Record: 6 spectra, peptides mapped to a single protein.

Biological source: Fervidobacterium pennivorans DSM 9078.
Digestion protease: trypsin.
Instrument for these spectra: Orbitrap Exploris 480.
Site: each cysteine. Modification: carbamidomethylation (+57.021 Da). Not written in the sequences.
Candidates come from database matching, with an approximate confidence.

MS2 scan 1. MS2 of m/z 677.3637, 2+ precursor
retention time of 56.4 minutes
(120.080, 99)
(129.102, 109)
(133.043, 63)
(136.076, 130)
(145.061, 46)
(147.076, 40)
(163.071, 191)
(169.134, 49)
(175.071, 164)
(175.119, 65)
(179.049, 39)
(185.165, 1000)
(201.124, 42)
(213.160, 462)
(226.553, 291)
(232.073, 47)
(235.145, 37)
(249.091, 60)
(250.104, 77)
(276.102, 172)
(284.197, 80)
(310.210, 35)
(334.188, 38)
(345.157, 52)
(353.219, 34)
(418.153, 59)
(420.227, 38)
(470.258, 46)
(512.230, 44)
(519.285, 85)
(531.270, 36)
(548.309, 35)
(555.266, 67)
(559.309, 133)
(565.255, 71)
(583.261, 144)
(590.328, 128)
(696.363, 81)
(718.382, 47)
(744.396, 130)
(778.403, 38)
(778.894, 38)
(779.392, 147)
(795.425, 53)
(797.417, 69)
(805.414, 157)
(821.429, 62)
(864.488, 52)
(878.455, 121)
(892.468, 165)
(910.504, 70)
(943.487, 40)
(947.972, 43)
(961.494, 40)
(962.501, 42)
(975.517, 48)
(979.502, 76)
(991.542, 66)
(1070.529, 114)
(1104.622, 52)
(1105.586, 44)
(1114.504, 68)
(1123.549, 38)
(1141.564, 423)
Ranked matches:
* VIACITHPVLSSG | 99%
Explained peaks:
(120.080, 99) n/a
(129.102, 109) n/a
(133.043, 63) imm. C(cam)
(136.076, 130) n/a
(145.061, 46) y2-H2O+
(147.076, 40) internal-SS-CO
(163.071, 191) y2+
(169.134, 49) n/a
(175.071, 164) internal-SS
(175.119, 65) n/a
(179.049, 39) n/a
(185.165, 1000) a2+
(201.124, 42) internal-LS
(213.160, 462) b2+
(226.553, 291) n/a
(232.073, 47) n/a
(235.145, 37) n/a
(249.091, 60) n/a
(250.104, 77) y3+
(276.102, 172) n/a
(284.197, 80) b3+
(310.210, 35) n/a
(334.188, 38) internal-HPV
(345.157, 52) internal-IAC
(353.219, 34) n/a
(418.153, 59) n/a
(420.227, 38) n/a
(470.258, 46) n/a
(512.230, 44) internal-CITH
(519.285, 85) n/a
(531.270, 36) n/a
(548.309, 35) n/a
(555.266, 67) n/a
(559.309, 133) y6+
(565.255, 71) n/a
(583.261, 144) n/a
(590.328, 128) n/a
(696.363, 81) y7+
(718.382, 47) n/a
(744.396, 130) n/a
(778.403, 38) n/a
(778.894, 38) n/a
(779.392, 147) n/a
(795.425, 53) b7+
(797.417, 69) y8+
(805.414, 157) n/a
(821.429, 62) n/a
(864.488, 52) n/a
(878.455, 121) n/a
(892.468, 165) b8+
(910.504, 70) y9+
(943.487, 40) n/a
(947.972, 43) n/a
(961.494, 40) n/a
(962.501, 42) n/a
(975.517, 48) n/a
(979.502, 76) n/a
(991.542, 66) b9+
(1070.529, 114) y10+
(1104.622, 52) b10+
(1105.586, 44) n/a
(1114.504, 68) n/a
(1123.549, 38) y11-H2O+
(1141.564, 423) y11+

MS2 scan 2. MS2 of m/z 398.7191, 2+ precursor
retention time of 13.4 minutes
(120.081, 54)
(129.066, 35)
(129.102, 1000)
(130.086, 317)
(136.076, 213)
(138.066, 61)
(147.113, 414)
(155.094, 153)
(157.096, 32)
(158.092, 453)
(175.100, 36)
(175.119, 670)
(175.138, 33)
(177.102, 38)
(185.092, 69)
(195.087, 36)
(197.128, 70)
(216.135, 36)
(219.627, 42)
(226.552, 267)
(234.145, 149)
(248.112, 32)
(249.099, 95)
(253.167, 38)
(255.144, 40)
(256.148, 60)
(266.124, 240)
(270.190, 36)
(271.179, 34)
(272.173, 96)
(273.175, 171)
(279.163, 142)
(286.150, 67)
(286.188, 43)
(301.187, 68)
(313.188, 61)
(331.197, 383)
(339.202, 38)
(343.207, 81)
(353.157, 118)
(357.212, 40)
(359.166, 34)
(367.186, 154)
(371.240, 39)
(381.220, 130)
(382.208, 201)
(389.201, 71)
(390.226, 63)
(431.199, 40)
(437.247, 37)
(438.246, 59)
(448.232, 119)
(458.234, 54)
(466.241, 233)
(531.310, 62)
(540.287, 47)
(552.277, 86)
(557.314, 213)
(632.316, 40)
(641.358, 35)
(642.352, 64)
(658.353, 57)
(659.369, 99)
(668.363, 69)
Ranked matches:
* HQSLPSK | 99%
Explained peaks:
(120.081, 54) n/a
(129.066, 35) n/a
(129.102, 1000) y1-H2O+
(130.086, 317) y1-NH3+
(136.076, 213) n/a
(138.066, 61) n/a
(147.113, 414) y1+
(155.094, 153) n/a
(157.096, 32) n/a
(158.092, 453) n/a
(175.100, 36) n/a
(175.119, 670) n/a
(175.138, 33) n/a
(177.102, 38) n/a
(185.092, 69) n/a
(195.087, 36) n/a
(197.128, 70) n/a
(216.135, 36) y2-H2O+
(219.627, 42) n/a
(226.552, 267) n/a
(234.145, 149) y2+
(248.112, 32) b2-H2O+
(249.099, 95) b2-NH3+
(253.167, 38) n/a
(255.144, 40) n/a
(256.148, 60) n/a
(266.124, 240) b2+
(270.190, 36) n/a
(271.179, 34) n/a
(272.173, 96) n/a
(273.175, 171) n/a
(279.163, 142) n/a
(286.150, 67) n/a
(286.188, 43) n/a
(301.187, 68) n/a
(313.188, 61) y3-H2O+
(331.197, 383) y3+
(339.202, 38) n/a
(343.207, 81) n/a
(353.157, 118) b3+
(357.212, 40) n/a
(359.166, 34) n/a
(367.186, 154) n/a
(371.240, 39) n/a
(381.220, 130) n/a
(382.208, 201) n/a
(389.201, 71) n/a
(390.226, 63) n/a
(431.199, 40) n/a
(437.247, 37) n/a
(438.246, 59) a4+
(448.232, 119) b4-H2O+
(458.234, 54) n/a
(466.241, 233) b4+
(531.310, 62) y5+
(540.287, 47) n/a
(552.277, 86) n/a
(557.314, 213) n/a
(632.316, 40) b6-H2O+
(641.358, 35) y6-H2O+
(642.352, 64) y6-NH3+
(658.353, 57) n/a
(659.369, 99) y6+
(668.363, 69) n/a

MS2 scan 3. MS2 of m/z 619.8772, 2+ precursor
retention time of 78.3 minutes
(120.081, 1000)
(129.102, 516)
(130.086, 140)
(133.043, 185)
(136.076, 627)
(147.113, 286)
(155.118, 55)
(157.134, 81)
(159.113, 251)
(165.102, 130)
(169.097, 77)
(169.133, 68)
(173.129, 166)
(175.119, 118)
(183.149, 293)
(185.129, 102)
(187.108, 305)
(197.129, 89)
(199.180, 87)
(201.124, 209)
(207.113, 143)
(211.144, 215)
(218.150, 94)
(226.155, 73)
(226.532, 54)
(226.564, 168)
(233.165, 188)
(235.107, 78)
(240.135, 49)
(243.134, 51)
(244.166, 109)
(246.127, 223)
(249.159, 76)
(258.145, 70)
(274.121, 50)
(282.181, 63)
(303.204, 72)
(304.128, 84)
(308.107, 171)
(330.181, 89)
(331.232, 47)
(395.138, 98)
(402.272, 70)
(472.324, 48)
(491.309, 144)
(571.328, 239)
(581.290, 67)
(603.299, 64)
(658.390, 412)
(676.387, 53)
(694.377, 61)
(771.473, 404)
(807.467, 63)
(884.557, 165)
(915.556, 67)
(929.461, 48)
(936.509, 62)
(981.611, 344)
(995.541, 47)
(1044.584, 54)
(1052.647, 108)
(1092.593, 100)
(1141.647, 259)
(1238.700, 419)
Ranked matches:
* SVAPLLGEAIIR | 99%
Explained peaks:
(120.081, 1000) n/a
(129.102, 516) n/a
(130.086, 140) n/a
(133.043, 185) n/a
(136.076, 627) n/a
(147.113, 286) n/a
(155.118, 55) n/a
(157.134, 81) n/a
(159.113, 251) a2+
(165.102, 130) n/a
(169.097, 77) b2-H2O+
(169.133, 68) n/a
(173.129, 166) n/a
(175.119, 118) y1+
(183.149, 293) n/a
(185.129, 102) n/a
(187.108, 305) b2+
(197.129, 89) n/a
(199.180, 87) n/a
(201.124, 209) n/a
(207.113, 143) n/a
(211.144, 215) n/a
(218.150, 94) n/a
(226.155, 73) n/a
(226.532, 54) n/a
(226.564, 168) n/a
(233.165, 188) n/a
(235.107, 78) n/a
(240.135, 49) b3-H2O+
(243.134, 51) n/a
(244.166, 109) n/a
(246.127, 223) n/a
(249.159, 76) n/a
(258.145, 70) b3+
(274.121, 50) n/a
(282.181, 63) internal-APL
(303.204, 72) n/a
(304.128, 84) n/a
(308.107, 171) n/a
(330.181, 89) n/a
(331.232, 47) n/a
(395.138, 98) n/a
(402.272, 70) n/a
(472.324, 48) y4+
(491.309, 144) y9++
(571.328, 239) n/a
(581.290, 67) n/a
(603.299, 64) n/a
(658.390, 412) y6+
(676.387, 53) n/a
(694.377, 61) n/a
(771.473, 404) y7+
(807.467, 63) n/a
(884.557, 165) y8+
(915.556, 67) n/a
(929.461, 48) n/a
(936.509, 62) n/a
(981.611, 344) y9+
(995.541, 47) n/a
(1044.584, 54) n/a
(1052.647, 108) y10+
(1092.593, 100) n/a
(1141.647, 259) n/a
(1238.700, 419) n/a

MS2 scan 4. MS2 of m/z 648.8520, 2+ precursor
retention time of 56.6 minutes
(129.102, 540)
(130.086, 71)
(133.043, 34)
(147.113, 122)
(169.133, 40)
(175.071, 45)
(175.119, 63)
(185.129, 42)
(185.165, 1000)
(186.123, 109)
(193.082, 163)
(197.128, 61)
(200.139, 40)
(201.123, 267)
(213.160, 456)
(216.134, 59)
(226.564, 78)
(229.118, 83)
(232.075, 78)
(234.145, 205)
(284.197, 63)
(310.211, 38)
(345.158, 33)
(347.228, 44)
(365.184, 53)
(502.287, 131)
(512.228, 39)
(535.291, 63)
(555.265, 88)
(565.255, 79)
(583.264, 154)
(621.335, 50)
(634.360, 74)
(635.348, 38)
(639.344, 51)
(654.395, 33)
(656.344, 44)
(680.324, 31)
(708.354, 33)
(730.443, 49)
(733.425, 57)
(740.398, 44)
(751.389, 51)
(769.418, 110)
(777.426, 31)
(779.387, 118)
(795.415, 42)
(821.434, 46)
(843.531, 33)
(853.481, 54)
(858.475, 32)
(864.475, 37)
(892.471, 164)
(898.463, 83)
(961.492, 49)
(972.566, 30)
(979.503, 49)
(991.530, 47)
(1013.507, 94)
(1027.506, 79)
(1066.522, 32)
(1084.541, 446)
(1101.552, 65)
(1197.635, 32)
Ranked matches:
* VIACITHPVLSS | 99%
Explained peaks:
(129.102, 540) n/a
(130.086, 71) n/a
(133.043, 34) imm. C(cam)
(147.113, 122) n/a
(169.133, 40) internal-PV-CO
(175.071, 45) y2-H2O+
(175.119, 63) n/a
(185.129, 42) internal-IA
(185.165, 1000) a2+
(186.123, 109) n/a
(193.082, 163) y2+
(197.128, 61) internal-PV
(200.139, 40) n/a
(201.123, 267) internal-LS
(213.160, 456) b2+
(216.134, 59) n/a
(226.564, 78) n/a
(229.118, 83) n/a
(232.075, 78) internal-AC
(234.145, 205) n/a
(284.197, 63) b3+
(310.211, 38) internal-PVL
(345.158, 33) internal-IAC
(347.228, 44) n/a
(365.184, 53) n/a
(502.287, 131) y5+
(512.228, 39) internal-CITH
(535.291, 63) n/a
(555.265, 88) n/a
(565.255, 79) n/a
(583.264, 154) n/a
(621.335, 50) y6-H2O+
(634.360, 74) n/a
(635.348, 38) n/a
(639.344, 51) y6+
(654.395, 33) n/a
(656.344, 44) n/a
(680.324, 31) n/a
(708.354, 33) n/a
(730.443, 49) n/a
(733.425, 57) n/a
(740.398, 44) y7+
(751.389, 51) n/a
(769.418, 110) n/a
(777.426, 31) n/a
(779.387, 118) n/a
(795.415, 42) b7+
(821.434, 46) n/a
(843.531, 33) n/a
(853.481, 54) y8+
(858.475, 32) n/a
(864.475, 37) a8+
(892.471, 164) b8+
(898.463, 83) n/a
(961.492, 49) n/a
(972.566, 30) n/a
(979.503, 49) n/a
(991.530, 47) b9+
(1013.507, 94) y9+
(1027.506, 79) n/a
(1066.522, 32) n/a
(1084.541, 446) y10+
(1101.552, 65) n/a
(1197.635, 32) y11+

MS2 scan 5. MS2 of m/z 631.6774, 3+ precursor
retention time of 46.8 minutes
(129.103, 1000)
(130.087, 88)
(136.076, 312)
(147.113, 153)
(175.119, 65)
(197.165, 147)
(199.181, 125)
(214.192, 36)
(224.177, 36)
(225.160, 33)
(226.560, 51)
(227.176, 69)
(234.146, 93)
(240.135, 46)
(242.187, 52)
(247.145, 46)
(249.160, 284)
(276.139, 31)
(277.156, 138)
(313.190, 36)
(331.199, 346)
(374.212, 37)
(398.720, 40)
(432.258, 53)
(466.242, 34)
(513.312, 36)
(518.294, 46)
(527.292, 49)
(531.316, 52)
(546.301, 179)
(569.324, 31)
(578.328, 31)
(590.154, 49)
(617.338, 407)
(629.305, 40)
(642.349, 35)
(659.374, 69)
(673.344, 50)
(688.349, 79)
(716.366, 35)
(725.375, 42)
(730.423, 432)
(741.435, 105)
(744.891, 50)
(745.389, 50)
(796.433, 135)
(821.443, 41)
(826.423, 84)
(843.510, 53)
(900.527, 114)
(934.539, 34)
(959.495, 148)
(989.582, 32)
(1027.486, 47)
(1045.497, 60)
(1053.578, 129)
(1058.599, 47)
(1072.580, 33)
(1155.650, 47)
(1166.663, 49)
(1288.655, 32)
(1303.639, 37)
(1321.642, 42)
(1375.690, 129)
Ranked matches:
* KIYISDTIYHQSLPSK | 99%
Explained peaks:
(129.103, 1000) y1-H2O+
(130.087, 88) y1-NH3+
(136.076, 312) imm. Y
(147.113, 153) y1+
(175.119, 65) n/a
(197.165, 147) n/a
(199.181, 125) n/a
(214.192, 36) a2+
(224.177, 36) b2-H2O+
(225.160, 33) b2-NH3+
(226.560, 51) n/a
(227.176, 69) n/a
(234.146, 93) y2+
(240.135, 46) n/a
(242.187, 52) b2+
(247.145, 46) n/a
(249.160, 284) n/a
(276.139, 31) n/a
(277.156, 138) n/a
(313.190, 36) y3-H2O+
(331.199, 346) y3+
(374.212, 37) n/a
(398.720, 40) y7++
(432.258, 53) n/a
(466.242, 34) internal-HQSL
(513.312, 36) n/a
(518.294, 46) n/a
(527.292, 49) n/a
(531.316, 52) y5+
(546.301, 179) n/a
(569.324, 31) n/a
(578.328, 31) n/a
(590.154, 49) n/a
(617.338, 407) n/a
(629.305, 40) n/a
(642.349, 35) y6-NH3+
(659.374, 69) y6+
(673.344, 50) b11-NH3++
(688.349, 79) y12++
(716.366, 35) b12-H2O++
(725.375, 42) b12++
(730.423, 432) n/a
(741.435, 105) n/a
(744.891, 50) y13++
(745.389, 50) y13++ isotope
(796.433, 135) y7+
(821.443, 41) b7+
(826.423, 84) y14++
(843.510, 53) n/a
(900.527, 114) n/a
(934.539, 34) n/a
(959.495, 148) y8+
(989.582, 32) n/a
(1027.486, 47) n/a
(1045.497, 60) n/a
(1053.578, 129) n/a
(1058.599, 47) n/a
(1072.580, 33) y9+
(1155.650, 47) n/a
(1166.663, 49) n/a
(1288.655, 32) y11+
(1303.639, 37) n/a
(1321.642, 42) n/a
(1375.690, 129) y12+

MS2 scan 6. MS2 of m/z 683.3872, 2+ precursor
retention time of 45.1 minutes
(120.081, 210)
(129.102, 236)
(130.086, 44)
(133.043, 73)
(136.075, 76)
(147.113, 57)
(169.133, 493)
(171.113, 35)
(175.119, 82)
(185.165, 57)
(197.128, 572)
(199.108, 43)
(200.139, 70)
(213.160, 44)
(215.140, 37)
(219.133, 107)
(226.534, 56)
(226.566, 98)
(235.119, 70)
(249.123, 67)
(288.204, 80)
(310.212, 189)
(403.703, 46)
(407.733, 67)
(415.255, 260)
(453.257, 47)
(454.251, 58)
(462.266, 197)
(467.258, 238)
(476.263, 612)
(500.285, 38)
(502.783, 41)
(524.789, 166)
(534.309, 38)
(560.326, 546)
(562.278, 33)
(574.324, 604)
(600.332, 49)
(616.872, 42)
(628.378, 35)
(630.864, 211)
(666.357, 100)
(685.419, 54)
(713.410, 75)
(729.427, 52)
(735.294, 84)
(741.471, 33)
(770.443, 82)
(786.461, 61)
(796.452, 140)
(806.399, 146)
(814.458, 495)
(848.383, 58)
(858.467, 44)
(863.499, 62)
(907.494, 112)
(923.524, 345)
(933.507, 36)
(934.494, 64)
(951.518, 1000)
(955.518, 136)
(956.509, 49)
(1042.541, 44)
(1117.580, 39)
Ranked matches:
* RVIACITHPVLS | 99%
Explained peaks:
(120.081, 210) n/a
(129.102, 236) n/a
(130.086, 44) n/a
(133.043, 73) imm. C(cam)
(136.075, 76) n/a
(147.113, 57) n/a
(169.133, 493) internal-PV-CO
(171.113, 35) n/a
(175.119, 82) n/a
(185.165, 57) internal-VI-CO
(197.128, 572) internal-PV
(199.108, 43) n/a
(200.139, 70) n/a
(213.160, 44) internal-VI
(215.140, 37) internal-IT
(219.133, 107) y2+
(226.534, 56) n/a
(226.566, 98) n/a
(235.119, 70) internal-HP
(249.123, 67) n/a
(288.204, 80) n/a
(310.212, 189) internal-PVL
(403.703, 46) n/a
(407.733, 67) b7++
(415.255, 260) y4+
(453.257, 47) n/a
(454.251, 58) n/a
(462.266, 197) n/a
(467.258, 238) b8-H2O++
(476.263, 612) b8++
(500.285, 38) n/a
(502.783, 41) n/a
(524.789, 166) b9++
(534.309, 38) n/a
(560.326, 546) n/a
(562.278, 33) n/a
(574.324, 604) b10++
(600.332, 49) b5+
(616.872, 42) n/a
(628.378, 35) n/a
(630.864, 211) b11++
(666.357, 100) n/a
(685.419, 54) a6+
(713.410, 75) b6+
(729.427, 52) n/a
(735.294, 84) n/a
(741.471, 33) n/a
(770.443, 82) n/a
(786.461, 61) a7+
(796.452, 140) b7-H2O+
(806.399, 146) n/a
(814.458, 495) b7+
(848.383, 58) n/a
(858.467, 44) n/a
(863.499, 62) n/a
(907.494, 112) n/a
(923.524, 345) a8+
(933.507, 36) b8-H2O+
(934.494, 64) b8-NH3+
(951.518, 1000) b8+
(955.518, 136) n/a
(956.509, 49) n/a
(1042.541, 44) n/a
(1117.580, 39) n/a

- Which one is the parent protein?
  Ribose-phosphate pyrophosphokinase (prs, H9UBV1).

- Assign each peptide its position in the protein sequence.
  RVIACITHPVLS (247-258), VIACITHPVLSS (248-259), VIACITHPVLSSG (248-260), KIYISDTIYHQSLPSK (272-287), HQSLPSK (281-287), SVAPLLGEAIIR (292-303).

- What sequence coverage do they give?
  42 of 315 residues, which is 13%.